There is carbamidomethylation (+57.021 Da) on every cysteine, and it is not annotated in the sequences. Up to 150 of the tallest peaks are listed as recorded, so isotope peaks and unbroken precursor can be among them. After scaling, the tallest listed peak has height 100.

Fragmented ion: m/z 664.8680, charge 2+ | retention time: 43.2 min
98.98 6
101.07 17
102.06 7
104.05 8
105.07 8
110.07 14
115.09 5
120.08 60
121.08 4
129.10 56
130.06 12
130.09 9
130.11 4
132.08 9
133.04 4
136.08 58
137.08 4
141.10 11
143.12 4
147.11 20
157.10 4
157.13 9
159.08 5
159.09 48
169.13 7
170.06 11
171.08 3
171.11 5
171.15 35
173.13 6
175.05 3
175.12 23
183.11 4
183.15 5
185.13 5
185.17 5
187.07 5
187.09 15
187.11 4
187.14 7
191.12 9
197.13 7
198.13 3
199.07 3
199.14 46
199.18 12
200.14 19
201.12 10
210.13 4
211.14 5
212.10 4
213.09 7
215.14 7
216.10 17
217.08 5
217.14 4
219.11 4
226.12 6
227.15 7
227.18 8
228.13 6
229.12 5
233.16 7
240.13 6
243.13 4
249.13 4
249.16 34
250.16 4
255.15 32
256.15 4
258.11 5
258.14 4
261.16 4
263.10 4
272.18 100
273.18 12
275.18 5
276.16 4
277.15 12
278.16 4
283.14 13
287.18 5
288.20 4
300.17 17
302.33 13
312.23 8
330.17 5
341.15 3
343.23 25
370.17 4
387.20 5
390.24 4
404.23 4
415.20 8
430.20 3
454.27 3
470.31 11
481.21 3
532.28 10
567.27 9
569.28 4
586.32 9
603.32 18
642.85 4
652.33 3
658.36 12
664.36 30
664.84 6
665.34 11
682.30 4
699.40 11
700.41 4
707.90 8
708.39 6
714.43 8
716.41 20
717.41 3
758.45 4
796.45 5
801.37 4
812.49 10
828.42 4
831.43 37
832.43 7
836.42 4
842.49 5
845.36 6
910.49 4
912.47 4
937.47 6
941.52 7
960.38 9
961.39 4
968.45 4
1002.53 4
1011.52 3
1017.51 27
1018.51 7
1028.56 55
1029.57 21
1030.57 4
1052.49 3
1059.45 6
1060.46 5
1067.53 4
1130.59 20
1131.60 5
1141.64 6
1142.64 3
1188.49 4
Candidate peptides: {"VVLWDLAQQTR": "confident"}
PTMs: none; Elemental formula: C60H97N17O17; Monoisotopic mass: 1327.7248 Da; Error: -2.5 ppm; Explained intensity: 22%; Protein: Histone acetyltransferase type B subunit 2/ WD-repeat family protein (QR46_0009, A0A132P0M5); Protein positions: 371-381; Taxon: Giardia duodenalis; Neutral mass: 1327.721 Da; Residues the ladder does not order: none
Matched peaks: [(101.07, "immonium Q"), (159.09, "immonium W"), (171.15, "a2"), (175.12, "y1"), (199.14, "b2"), (276.16, "y2"), (312.23, "b3"), (387.20, "y3-17"), (404.23, "y3"), (415.20, "internal LWD"), (532.28, "y4"), (603.32, "y5"), (716.41, "y6"), (717.41, "y6 iso1"), (831.43, "y7"), (832.43, "y7 iso1"), (1017.51, "y8"), (1018.51, "y8 iso1"), (1130.59, "y9"), (1131.60, "y9 iso1")]

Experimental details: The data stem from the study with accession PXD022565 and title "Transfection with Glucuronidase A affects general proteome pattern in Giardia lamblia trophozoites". Material from Giardia duodenalis assemblage B was analysed. Sample details: strain: WBC6; material: trophozoites; genotype: wild type (untransfected); medium: modified TYI-S-33. Enzyme: trypsin. Acquired on Q Exactive HF with HCD.